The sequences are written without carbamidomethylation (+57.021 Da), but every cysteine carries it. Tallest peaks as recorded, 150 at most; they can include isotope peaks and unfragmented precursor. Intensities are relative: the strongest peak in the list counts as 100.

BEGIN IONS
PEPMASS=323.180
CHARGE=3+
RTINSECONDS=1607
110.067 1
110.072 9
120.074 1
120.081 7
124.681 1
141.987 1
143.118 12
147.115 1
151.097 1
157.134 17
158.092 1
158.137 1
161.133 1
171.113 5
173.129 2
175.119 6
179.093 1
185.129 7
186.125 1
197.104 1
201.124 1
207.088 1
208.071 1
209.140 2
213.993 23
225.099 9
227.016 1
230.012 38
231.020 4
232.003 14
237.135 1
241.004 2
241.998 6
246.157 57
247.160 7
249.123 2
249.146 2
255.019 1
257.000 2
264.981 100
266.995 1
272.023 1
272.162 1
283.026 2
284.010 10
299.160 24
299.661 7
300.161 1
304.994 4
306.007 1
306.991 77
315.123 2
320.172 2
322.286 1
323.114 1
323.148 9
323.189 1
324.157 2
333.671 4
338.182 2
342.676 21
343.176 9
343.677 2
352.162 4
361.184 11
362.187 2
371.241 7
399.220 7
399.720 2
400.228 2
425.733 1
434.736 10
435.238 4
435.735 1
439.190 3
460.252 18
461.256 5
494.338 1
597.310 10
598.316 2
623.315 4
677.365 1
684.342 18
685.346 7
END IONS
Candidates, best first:
* VALSHVDAR	high
PTMs: none
Formula: C41H70N14O13
Calculated monoisotopic mass: 966.5247 Da
Explained intensity: 41%
Protein match: Prostaglandin F2 receptor negative regulator (PTGFRN, Q9P2B2)
What each peak is: immonium H at 110.072, a2 at 143.118, y1-NH3 at 158.092, b2 at 171.113, y1 at 175.119, y2 at 246.157, y2 13C at 247.160, ALS internal at 272.162, y5++ at 299.160, y5++ 13C at 299.661, y5++ 13C2 at 300.161, LSH-H2O internal at 320.172, y6-H2O++ at 333.671, LSH internal at 338.182, y6++ at 342.676, y3-H2O at 343.176, HVD internal at 352.162, y3 at 361.184, y3 13C at 362.187, y7++ at 399.220, y7++ 13C at 399.720, y8-H2O++ at 425.733, y8++ at 434.736, y8++ 13C at 435.238, y4 at 460.252, y4 13C at 461.256, y5 at 597.310, y5 13C at 598.316, y6 at 684.342, y6 13C at 685.346

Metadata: The sample derives from Homo sapiens. Spectra were acquired by HCD fragmentation.